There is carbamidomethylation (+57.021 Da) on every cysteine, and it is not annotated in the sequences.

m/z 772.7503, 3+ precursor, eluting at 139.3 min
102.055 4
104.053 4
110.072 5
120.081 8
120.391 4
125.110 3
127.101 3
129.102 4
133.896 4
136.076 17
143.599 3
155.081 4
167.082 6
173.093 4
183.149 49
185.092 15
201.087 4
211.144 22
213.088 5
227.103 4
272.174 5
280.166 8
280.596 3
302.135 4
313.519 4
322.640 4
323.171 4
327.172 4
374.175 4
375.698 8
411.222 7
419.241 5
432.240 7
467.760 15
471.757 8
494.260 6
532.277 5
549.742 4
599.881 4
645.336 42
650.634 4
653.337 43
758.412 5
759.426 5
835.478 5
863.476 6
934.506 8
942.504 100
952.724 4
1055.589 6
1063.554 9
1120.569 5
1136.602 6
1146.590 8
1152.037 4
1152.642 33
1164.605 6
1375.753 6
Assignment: SRPSPQPLAETPIPSLPEFPR
ID confidence: very high
Alternatives: n/a
PTMs: none
Chemical formula: C105H166N28O31
Calculated mass: 2315.2274 Da
Precursor mass error: +0.7 ppm
Source protein: Tensin-1 (TNS1, Q9HBL0)
Termini: one end was not made by the enzyme
Peaks accounted for:
ion	m/z
imm. E	102.055
imm. F	120.081
internal PS-H2O	167.082
internal AE-CO	173.093
internal PL-CO	183.149
internal PS	185.092
internal AE	201.087
internal PL	211.144
internal PE	227.103
y2	272.174
internal AET	302.135
y5^2+	323.171
b6^2+	327.172
b7^2+	375.698
internal PLAE	411.222
y3	419.241
b8^2+	432.240
b9^2+	467.760
y8^2+	471.757
b10^2+	532.277
y5	645.336
b6	653.337
a8	835.478
b8	863.476
b9	934.506
y8	942.504
y9	1055.589
b10	1063.554
a11	1136.602
b11-H2O	1146.590
y10	1152.642
b11	1164.605

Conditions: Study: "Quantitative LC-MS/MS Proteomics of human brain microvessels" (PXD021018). The sample derives from Homo sapiens. Enzymatic digestion was performed using trypsin. For these measurements the instrument was Q Exactive HF and fragmentation was done by HCD.